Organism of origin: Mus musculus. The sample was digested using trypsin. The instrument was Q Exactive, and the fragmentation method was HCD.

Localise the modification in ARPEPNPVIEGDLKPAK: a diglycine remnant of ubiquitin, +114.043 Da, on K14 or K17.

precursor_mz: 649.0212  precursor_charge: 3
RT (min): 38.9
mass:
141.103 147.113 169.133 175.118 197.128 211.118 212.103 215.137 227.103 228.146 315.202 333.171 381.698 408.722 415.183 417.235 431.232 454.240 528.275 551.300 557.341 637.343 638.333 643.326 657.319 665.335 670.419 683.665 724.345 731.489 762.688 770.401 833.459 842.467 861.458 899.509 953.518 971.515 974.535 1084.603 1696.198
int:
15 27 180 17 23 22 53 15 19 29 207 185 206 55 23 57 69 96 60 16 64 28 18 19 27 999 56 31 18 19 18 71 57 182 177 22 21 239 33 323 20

Placement on K14 fits y1 at 147.113 and y3 at 315.202; placement on K17 does not. The site is K14: ARPEPNPVIEGDLK(+114.04)PAK.

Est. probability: 0.99
Matched peaks: y1 = 147.113; y3 = 315.202; y4 = 557.341; y5 = 670.419; y7 = 842.467; y8 = 971.515; y9 = 1084.603; b2 = 228.146; b4 = 454.240; b6 = 665.335; b6^2 = 333.171; b7^2 = 381.698; b8 = 861.458; b8^2 = 431.232; b9 = 974.535; b2-17 = 211.118; a6 = 637.343; a8 = 833.459; int. PV-28 = 169.133; int. PV = 197.128; int. PN = 212.103; int. PE = 227.103; int. IEGD = 415.183; int. GDLK(+114.04) = 528.275